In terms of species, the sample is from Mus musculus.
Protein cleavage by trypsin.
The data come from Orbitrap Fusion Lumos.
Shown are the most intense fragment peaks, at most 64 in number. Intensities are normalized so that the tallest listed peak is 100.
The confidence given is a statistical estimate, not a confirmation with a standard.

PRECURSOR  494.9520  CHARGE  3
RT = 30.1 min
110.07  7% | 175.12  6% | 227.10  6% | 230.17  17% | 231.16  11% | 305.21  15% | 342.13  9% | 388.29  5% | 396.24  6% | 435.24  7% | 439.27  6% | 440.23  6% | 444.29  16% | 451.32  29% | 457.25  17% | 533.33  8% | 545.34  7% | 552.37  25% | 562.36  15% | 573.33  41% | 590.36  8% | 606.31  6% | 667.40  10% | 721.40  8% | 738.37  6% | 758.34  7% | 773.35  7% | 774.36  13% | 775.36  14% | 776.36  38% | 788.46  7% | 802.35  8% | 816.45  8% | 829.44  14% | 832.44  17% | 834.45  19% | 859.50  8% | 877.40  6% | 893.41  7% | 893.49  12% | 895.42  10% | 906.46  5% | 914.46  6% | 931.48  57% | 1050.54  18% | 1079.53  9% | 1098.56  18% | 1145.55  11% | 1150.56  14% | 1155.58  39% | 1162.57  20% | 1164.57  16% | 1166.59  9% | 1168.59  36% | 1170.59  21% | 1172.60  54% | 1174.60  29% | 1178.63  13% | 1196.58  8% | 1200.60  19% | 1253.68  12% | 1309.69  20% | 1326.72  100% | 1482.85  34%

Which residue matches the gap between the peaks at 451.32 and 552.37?
The match is threonine (T): gap 101.05, residue mass 101.05.

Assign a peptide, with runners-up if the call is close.
[+304.2071]-REPEDTK[+304.2071]
Chance of being right: 0.99

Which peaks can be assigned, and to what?
| m/z | ion |
|---|---|
| 231.16 | b1^2 |
| 305.21 | whole tag |
| 342.13 | PED internal |
| 451.32 | y1 |
| 552.37 | y2 |
| 562.36 | a2 |
| 573.33 | b2-17 |
| 590.36 | b2 |
| 667.40 | y3 |
| 788.46 | a4 |
| 816.45 | b4 |
| 893.49 | y5 |
| 914.46 | b5-17 |
| 931.48 | b5 |
| 1482.85 | parent |

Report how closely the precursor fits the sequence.
The error is +0.5 ppm relative to the theoretical m/z of 494.9518.